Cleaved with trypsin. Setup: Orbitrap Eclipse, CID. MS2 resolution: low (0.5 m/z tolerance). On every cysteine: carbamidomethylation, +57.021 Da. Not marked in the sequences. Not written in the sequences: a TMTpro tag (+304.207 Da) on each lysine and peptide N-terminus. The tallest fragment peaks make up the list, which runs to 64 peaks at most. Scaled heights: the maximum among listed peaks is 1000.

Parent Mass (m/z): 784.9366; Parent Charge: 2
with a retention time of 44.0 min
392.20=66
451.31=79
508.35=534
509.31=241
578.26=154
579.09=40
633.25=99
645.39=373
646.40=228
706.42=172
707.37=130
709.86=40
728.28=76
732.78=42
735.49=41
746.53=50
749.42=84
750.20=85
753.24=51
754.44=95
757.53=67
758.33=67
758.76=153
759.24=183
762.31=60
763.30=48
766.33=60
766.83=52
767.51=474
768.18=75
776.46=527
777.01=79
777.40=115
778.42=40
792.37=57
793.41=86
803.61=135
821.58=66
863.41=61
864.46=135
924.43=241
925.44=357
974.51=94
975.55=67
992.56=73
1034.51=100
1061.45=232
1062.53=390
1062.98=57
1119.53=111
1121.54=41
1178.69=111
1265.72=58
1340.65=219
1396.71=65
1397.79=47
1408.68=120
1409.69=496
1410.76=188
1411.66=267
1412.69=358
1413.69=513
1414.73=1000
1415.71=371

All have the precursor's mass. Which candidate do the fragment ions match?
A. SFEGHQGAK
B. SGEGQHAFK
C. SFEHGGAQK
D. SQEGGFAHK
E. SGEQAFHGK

E
The matched b and y ions number 4 for A, 4 for B, 4 for C, 5 for D and 11 for E.

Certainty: secure
Fragment ions: y2 at 508.35, y3 at 645.39, y2 isotope at 509.31, b6 at 924.43, b7 at 1061.45, b4 at 706.42, b3 at 578.26, b5 at 777.40, y6-NH3 at 974.51, a5 at 749.42, y1 at 451.31, y6-NH3 isotope at 975.55, b1 at 392.20, y5 at 863.41, y4 at 792.37, b3 isotope at 579.09, b5 isotope at 778.42